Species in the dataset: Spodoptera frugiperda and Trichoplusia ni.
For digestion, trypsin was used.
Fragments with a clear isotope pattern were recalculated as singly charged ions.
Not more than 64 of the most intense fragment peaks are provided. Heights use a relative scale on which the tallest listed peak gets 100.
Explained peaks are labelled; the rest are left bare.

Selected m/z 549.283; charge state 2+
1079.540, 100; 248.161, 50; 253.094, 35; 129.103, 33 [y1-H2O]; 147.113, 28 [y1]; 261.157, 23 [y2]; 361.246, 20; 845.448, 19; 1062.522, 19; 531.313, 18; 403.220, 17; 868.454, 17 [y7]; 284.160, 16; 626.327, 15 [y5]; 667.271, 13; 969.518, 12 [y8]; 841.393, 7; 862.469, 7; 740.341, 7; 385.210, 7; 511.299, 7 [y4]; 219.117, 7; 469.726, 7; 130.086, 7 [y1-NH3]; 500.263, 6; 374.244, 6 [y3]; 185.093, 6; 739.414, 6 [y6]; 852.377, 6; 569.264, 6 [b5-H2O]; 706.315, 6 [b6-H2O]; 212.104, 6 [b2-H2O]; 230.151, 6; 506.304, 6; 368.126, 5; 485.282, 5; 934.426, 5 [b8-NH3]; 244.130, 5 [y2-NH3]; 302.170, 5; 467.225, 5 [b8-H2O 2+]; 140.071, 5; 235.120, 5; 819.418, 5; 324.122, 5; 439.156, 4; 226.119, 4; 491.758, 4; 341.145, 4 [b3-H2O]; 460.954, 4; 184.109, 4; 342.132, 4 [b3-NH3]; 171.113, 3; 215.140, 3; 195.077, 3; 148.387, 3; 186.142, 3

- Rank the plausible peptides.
  QTELDHLNK (99%)

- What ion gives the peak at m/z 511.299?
  The m/z 511.299 peak is y4, meaning the last 4 residues (HLNK), charge 1+.

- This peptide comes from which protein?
  SFRICE_008314 (SFRICE_008314, A0A2H1WAL2, Spodoptera frugiperda), residues 549 to 557 (other genes whose proteins hold it: 2).